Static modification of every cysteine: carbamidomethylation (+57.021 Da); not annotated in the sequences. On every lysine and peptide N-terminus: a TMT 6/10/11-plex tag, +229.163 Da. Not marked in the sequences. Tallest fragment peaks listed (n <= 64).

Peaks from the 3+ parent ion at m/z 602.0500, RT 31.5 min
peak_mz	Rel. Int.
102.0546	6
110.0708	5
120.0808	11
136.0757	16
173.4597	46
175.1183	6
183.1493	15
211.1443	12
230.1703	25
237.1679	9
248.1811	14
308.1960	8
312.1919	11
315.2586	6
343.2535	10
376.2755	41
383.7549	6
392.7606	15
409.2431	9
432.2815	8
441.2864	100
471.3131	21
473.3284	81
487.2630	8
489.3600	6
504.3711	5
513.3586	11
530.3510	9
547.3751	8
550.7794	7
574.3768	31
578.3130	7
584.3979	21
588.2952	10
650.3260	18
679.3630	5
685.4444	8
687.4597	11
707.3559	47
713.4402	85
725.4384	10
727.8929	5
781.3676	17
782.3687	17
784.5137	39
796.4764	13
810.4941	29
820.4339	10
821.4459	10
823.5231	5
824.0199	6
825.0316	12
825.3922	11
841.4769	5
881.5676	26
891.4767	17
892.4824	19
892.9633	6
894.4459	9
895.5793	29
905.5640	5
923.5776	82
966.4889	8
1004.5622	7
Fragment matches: 376.2755 [y1 +K]; 473.3284 [y2 +P]; 237.1679 [y2++]; 574.3768 [y3 +T]; 687.4597 [y4 +L]; 784.5137 [y5 +P]; 392.7606 [y5++]; 881.5676 [y6 +P]; 441.2864 [y6++]; 343.2535 [b1 +I]; 471.3131 [b2 +Q]; 584.3979 [b3 +L]; 713.4402 [b4 +E]; 810.4941 [b5 +P]; 923.5776 [b6 +L]; 383.7549 [y5-H2O++]; 432.2815 [y6-H2O++]; 905.5640 [b6-H2O]; 315.2586 [a1]; 685.4444 [a4]; 895.5793 [a6]; 183.1493 [internal PL-CO]; 211.1443 [internal PL]; 308.1960 [internal PLP]; 312.1919 [internal PLT]; 409.2431 [internal PPLT]; 102.0546 [Imm-E]; 230.1703 [tag ion]
Best hit: IQLEPLPPLTPK - very strong, 99%
Mods: only the fixed ones
Molecular formula: C80[13C]8H148N16[15N]2O21
Calculated mass: 1803.1276 Da
Error: +0.3 ppm
Intensity explained: 64%
From protein: Terminal uridylyltransferase 7 (TUT7, Q5VYS8)
Organism: Homo sapiens
Precursor neutral mass: 1803.128 Da
Residues the ladder does not order: none

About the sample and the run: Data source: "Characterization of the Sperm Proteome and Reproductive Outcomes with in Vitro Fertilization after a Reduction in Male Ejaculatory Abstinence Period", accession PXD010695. The sample analysed here came from Homo sapiens. The sample: material: sperm from semen; clinical group: normal. The proteins had been digested by trypsin. Mass spectrometer Orbitrap Fusion, fragmentation HCD.